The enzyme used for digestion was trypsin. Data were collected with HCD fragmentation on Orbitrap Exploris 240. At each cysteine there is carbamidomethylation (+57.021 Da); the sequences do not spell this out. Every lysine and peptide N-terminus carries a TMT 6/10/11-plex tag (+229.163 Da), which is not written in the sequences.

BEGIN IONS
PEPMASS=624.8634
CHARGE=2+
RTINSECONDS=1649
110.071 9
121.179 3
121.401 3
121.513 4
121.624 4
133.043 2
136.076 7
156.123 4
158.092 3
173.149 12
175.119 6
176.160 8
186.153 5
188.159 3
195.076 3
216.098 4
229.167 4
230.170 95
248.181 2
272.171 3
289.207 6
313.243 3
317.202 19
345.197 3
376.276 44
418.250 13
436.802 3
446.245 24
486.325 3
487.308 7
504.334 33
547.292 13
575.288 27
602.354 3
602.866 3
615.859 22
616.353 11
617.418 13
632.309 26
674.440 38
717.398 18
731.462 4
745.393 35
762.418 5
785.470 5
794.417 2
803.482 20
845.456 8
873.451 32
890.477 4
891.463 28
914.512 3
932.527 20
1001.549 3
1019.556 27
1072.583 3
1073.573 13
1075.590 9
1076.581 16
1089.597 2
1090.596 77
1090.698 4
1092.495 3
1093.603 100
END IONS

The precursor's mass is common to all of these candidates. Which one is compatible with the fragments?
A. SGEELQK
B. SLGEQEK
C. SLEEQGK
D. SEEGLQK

The answer is D.

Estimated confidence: 0.99
Fragment matches: 230.170 = whole tag, 289.207 = a1, 317.202 = b1, 376.276 = y1, 418.250 = a2, 446.245 = b2, 486.325 = y2-H2O, 487.308 = y2-NH3, 504.334 = y2, 547.292 = a3, 575.288 = b3, 615.859 = precursor-H2O++, 616.353 = precursor-NH3++, 617.418 = y3, 632.309 = b4, 674.440 = y4, 717.398 = a5, 745.393 = b5, 785.470 = y5-H2O, 803.482 = y5, 845.456 = a6, 873.451 = b6, 914.512 = y6-H2O, 932.527 = y6